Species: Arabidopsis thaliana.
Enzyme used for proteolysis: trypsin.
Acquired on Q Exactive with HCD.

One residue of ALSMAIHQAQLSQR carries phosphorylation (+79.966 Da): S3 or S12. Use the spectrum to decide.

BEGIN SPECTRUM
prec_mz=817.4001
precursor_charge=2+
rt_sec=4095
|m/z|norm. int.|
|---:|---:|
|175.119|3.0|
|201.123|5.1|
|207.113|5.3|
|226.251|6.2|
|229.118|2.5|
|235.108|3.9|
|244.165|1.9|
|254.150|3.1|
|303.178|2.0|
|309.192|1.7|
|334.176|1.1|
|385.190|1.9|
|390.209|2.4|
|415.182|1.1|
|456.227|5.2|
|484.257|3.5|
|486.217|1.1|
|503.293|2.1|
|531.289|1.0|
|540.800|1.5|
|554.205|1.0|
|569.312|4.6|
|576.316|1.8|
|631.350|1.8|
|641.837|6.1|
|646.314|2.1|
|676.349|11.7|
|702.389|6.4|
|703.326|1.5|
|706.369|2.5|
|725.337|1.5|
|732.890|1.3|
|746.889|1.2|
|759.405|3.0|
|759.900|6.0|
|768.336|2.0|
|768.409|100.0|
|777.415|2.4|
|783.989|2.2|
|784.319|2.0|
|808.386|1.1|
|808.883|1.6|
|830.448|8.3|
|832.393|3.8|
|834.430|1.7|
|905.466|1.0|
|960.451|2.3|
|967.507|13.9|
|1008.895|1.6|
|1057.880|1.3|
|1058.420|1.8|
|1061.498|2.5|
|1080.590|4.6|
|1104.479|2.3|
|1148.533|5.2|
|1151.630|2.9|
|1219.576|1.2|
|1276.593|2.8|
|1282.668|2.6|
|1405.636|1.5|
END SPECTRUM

Answer: S3 (ALS[Phospho]MAIHQAQLSQR). Supporting ion data: y(6) at 702.389, y(7) at 830.448 and y(8) at 967.507. Fit: S3, not S12.

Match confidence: firm
What each peak is:
768.409: precursor-H3PO4++
967.507: y(8)
676.349: y(12)-H3PO4++
830.448: y(7)
702.389: y(6)
641.837: y(11)++
456.227: b(5)-H3PO4
201.123: internal LS
1080.590: y(9)
569.312: b(6)-H3PO4
484.257: y(8)++
254.150: b(3)-H3PO4
175.119: y(1)
1151.630: y(10)
1282.668: y(11)
706.369: b(7)-H3PO4
390.209: y(3)
503.293: y(4)
303.178: y(2)
385.190: b(4)-H3PO4
631.350: y(5)
576.316: y(10)++
834.430: b(8)-H3PO4
808.883: precursor-NH3++
725.337: y(12)++
540.800: y(9)++
732.890: y(13)-H3PO4++
808.386: precursor-H2O++
554.205: b(5)
905.466: b(9)-H3PO4